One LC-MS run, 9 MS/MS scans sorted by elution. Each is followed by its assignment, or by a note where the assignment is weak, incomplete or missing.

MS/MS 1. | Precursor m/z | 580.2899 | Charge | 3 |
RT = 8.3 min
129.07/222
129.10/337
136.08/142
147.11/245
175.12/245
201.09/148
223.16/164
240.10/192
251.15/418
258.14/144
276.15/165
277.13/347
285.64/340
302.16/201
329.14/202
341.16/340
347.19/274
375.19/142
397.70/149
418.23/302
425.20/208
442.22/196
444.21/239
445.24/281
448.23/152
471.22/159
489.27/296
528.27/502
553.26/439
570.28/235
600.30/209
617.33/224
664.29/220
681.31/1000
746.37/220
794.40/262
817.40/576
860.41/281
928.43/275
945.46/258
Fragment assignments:
147.11,y(1)
276.15,y(2)
347.19,y(3)
418.23,y(4)
489.27,y(5)
617.33,y(6)
746.37,y(7)
817.40,y(8)
945.46,y(9)
251.15,b(2)
425.20,b(3)
553.26,b(4)
277.13,b(4)^2
681.31,b(5)
341.16,b(5)^2
794.40,b(6)
397.70,b(6)^2
129.10,y(1)-H2O
258.14,y(2)-H2O
600.30,y(6)-NH3
928.43,y(9)-NH3
664.29,b(5)-NH3
223.16,a(2)
201.09,int AE
329.14,int QAE
Likeliest peptide: HLC(+71.04)QQLQAEQAAAEK (confidence 90%)
Calculated monoisotopic mass: 1737.8468 Da | Error: +0.6 ppm | Source protein: Nuclear mitotic apparatus protein 1 (NUMA1, Q14980) | Observed mass: 1737.848 Da

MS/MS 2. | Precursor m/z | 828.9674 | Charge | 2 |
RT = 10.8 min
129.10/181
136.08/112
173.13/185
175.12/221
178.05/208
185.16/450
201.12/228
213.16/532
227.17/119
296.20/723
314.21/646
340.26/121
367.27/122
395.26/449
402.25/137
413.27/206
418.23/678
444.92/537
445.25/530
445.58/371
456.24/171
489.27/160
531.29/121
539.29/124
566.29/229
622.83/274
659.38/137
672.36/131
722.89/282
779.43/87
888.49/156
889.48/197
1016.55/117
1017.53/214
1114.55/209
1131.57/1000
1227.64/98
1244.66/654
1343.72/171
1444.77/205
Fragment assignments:
175.12,y(1)
402.25,y(3)
531.29,y(4)
659.38,y(5)
888.49,y(7)
1017.53,y(8)
1131.57,y(9)
566.29,y(9)^2
1244.66,y(10)
622.83,y(10)^2
1343.72,y(11)
672.36,y(11)^2
1444.77,y(12)
722.89,y(12)^2
779.43,y(13)^2
213.16,b(2)
314.21,b(3)
413.27,b(4)
1114.55,y(9)-NH3
1227.64,y(10)-NH3
296.20,b(3)-H2O
395.26,b(4)-H2O
185.16,a(2)
173.13,int TV-CO
201.12,int TV
456.24,int VINQ(+0.98)
Likeliest peptide: VLTVINQ(+0.98)TQKENLR (confidence 45%) or VLTVINQTQ(+0.98)KENLR (confidence 40%) or VLTVIN(+0.98)QTQKENLR (confidence 15%)
Same sequence; the site is what is uncertain.
Source protein: Large ribosomal subunit protein uL29 (RPL35, P42766) | Observed mass: 1655.920 Da

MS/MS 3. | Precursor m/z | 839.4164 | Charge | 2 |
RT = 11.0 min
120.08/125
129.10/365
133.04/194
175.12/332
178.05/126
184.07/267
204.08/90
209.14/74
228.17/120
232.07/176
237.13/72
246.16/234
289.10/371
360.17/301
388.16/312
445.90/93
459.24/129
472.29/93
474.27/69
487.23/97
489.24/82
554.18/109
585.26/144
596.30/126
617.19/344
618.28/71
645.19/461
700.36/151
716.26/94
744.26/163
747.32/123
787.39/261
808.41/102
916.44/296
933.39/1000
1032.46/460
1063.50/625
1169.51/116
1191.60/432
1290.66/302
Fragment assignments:
175.12,y(1)
474.27,y(4)
700.36,y(6)
787.39,y(7)
916.44,y(8)
1063.50,y(9)
1191.60,y(10)
596.30,y(10)^2
1290.66,y(11)
232.07,b(2)
289.10,b(3)
388.16,b(4)
487.23,b(5)
204.08,a(2)
360.17,a(4)
459.24,a(5)
228.17,int VK
120.08,F immonium
Likeliest peptide: GC(+71.04)GVVKFESPEVAER (confidence 75%)
Observed mass: 1676.818 Da

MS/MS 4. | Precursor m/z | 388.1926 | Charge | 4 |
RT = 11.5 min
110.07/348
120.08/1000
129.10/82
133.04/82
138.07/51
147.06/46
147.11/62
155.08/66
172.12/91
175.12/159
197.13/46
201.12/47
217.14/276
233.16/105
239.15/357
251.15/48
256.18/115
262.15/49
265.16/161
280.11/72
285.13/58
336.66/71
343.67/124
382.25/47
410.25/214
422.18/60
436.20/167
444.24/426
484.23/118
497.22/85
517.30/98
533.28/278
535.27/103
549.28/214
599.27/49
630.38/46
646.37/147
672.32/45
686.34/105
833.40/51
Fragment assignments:
175.12,y(1)
262.15,y(2)
436.20,y(3)
549.28,y(4)
686.34,y(5)
343.67,y(5)^2
833.40,y(6)
497.22,y(7)^2
599.27,y(9)^2
484.23,y(11)^3
256.18,b(2)
410.25,b(4)
239.15,b(2)-NH3
120.08,b(2)-NH3^2
382.25,a(4)
155.08,int PG
251.15,int HL
285.13,int FH
110.07,H immonium
133.04,C(cam) immonium
Likeliest peptide: VRPGFC(+57.02)FHLC(+71.04)SR (confidence 90%)
Calculated monoisotopic mass: 1548.7442 Da | Error: -1.9 ppm | Source protein: ATP-dependent RNA helicase A (DHX9, Q08211) | Observed mass: 1548.741 Da

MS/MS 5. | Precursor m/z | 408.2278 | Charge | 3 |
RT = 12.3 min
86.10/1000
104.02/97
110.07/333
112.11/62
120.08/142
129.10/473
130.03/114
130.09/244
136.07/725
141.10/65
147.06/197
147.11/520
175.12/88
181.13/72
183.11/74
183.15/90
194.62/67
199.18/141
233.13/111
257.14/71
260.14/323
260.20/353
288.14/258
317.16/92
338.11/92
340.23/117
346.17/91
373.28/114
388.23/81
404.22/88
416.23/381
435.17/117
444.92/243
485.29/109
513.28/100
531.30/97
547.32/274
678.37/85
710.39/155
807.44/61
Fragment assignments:
147.11,y(1)
260.20,y(2)
373.28,y(3)
547.32,y(4)
710.39,y(5)
807.44,y(6)
404.22,y(6)^2
260.14,b(2)
317.16,b(3)
416.23,b(4)
513.28,b(5)
129.10,y(1)-H2O
130.09,y(1)-NH3
388.23,a(4)
485.29,a(5)
288.14,int C(+71.04)I
338.11,int YC(+71.04)
435.17,int PYC(+71.04)
86.10,L/I immonium
136.07,Y immonium
Likeliest peptide: KMGVPYC(+71.04)IIK (confidence 90%)
Calculated monoisotopic mass: 1221.6614 Da | Error: +0.2 ppm | Source protein: Large ribosomal subunit protein eL8 (RPL7A, P62424) | Observed mass: 1221.662 Da

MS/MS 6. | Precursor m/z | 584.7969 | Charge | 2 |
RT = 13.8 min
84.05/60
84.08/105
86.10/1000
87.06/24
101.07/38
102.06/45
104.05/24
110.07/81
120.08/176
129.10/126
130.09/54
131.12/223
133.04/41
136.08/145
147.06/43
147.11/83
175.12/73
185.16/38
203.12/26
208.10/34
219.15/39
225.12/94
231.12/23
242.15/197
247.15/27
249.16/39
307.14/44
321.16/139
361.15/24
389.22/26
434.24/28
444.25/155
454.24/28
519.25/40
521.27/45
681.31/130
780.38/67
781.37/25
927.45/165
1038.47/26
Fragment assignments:
147.11,y(1)
321.16,y(2)
434.24,y(3)
521.27,y(4)
681.31,y(5)
780.38,y(6)
927.45,y(7)
242.15,b(2)
389.22,b(3)
129.10,y(1)-H2O
130.09,y(1)-NH3
1038.47,y(8)-NH3
519.25,y(8)-H2O^2
225.12,b(2)-NH3
219.15,int FV-CO
247.15,int FV
361.15,int C(+57.02)SL
84.05,Q-NH3 immonium
84.08,K-NH3 immonium
86.10,L/I immonium
101.07,Q immonium
120.08,F immonium
133.04,C(cam) immonium
Likeliest peptide: IQFVC(+57.02)SLC(+71.04)K (confidence 90%)
Calculated monoisotopic mass: 1167.5780 Da | Error: +1.0 ppm | Source protein: A-kinase anchor protein 8-like (AKAP8L, Q9ULX6) | Observed mass: 1167.579 Da

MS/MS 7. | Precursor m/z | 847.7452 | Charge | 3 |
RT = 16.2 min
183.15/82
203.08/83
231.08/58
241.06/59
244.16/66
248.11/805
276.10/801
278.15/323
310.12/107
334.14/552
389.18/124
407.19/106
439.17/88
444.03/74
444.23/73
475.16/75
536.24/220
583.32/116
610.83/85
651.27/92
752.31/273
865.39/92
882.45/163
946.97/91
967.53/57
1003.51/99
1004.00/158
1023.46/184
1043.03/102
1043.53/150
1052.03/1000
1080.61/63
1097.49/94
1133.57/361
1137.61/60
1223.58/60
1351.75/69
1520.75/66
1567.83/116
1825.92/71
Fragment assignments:
278.15,y(2)
407.19,y(3)
536.24,y(4)
651.27,y(5)
752.31,y(6)
865.39,y(7)
1023.46,y(9)
1223.58,y(11)
1520.75,y(14)
882.45,y(16)^2
946.97,y(17)^2
1052.03,y(19)^2
1133.57,y(20)^2
276.10,b(2)
439.17,b(3)
389.18,y(3)-H2O
1043.03,y(19)-H2O^2
1043.53,y(19)-NH3^2
248.11,a(2)
475.16,int TDEE
583.32,int PLESR
Likeliest peptide: TC(+71.04)YPLESRPSLSLGTITDEEMK (confidence 75%)
Observed mass: 2540.214 Da

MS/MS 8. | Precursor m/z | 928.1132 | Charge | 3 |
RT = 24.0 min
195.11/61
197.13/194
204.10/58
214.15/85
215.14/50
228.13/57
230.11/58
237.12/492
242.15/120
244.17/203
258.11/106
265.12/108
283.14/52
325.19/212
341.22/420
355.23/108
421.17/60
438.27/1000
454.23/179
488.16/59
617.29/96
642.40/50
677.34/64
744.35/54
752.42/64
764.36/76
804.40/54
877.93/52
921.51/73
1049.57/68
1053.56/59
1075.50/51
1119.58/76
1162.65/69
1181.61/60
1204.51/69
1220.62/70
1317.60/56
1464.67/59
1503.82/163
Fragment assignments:
244.17,y(2)
341.22,y(3)
438.27,y(4)
1053.56,y(9)
1181.61,y(10)
877.93,y(15)^2
265.12,b(2)
237.12,a(2)
195.11,int PP
197.13,int PV
214.15,int IQ-CO
228.13,int VQ
230.11,int QE-CO
242.15,int IQ
258.11,int QE
325.19,int PVQ
421.17,int QEY
454.23,int PVQE
617.29,int PVQEY
764.36,int PVQEYF
Likeliest peptide: TYPVQEYFLEDCIQMTHFVPPPK (confidence 90%)
Calculated monoisotopic mass: 2781.3182 Da | Error: -0.2 ppm | Source protein: ATP-dependent RNA helicase A (DHX9, Q08211) | Observed mass: 2781.318 Da

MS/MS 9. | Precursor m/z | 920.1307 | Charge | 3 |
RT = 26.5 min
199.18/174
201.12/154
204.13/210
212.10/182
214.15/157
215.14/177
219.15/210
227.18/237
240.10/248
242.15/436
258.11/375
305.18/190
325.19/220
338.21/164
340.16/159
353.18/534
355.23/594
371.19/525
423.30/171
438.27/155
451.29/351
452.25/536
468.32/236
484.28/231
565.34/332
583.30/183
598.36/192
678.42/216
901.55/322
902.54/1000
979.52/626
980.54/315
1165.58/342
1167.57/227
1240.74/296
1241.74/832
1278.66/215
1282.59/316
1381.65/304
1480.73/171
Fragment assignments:
204.13,y(2)
1167.57,y(10)
1282.59,y(11)
1381.65,y(12)
1480.73,y(13)
979.52,b(10)
1165.58,b(11)
1278.66,b(12)
Likeliest peptide: PPGIDLASVEWLVVDESDKLFEDGK (confidence 90%)
Calculated monoisotopic mass: 2757.3749 Da | Error: -1.7 ppm | Source protein: Probable ATP-dependent RNA helicase DDX52 (DDX52, Q9Y2R4) | Observed mass: 2757.370 Da

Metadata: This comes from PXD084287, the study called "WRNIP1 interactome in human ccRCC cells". Taxon: Homo sapiens. MG132-treated (6 h) 786-O cells lysed in NETN buffer; anti-WRNIP1 immunoprecipitation with protein A/G beads; SDS-PAGE, in-gel trypsin digestion; nanoLC (EASY-nLC 1000) on Q Exactive. The sample: strain: 786-O; material: cell lysate immunoprecipitate; health: clear cell renal cell carcinoma; treatment: MG132; time: 6 h; extract: anti-WRNIP1 immunoprecipitation. Protease for the digest: trypsin. Peptides were fragmented with HCD and the spectra were recorded on Q Exactive HF.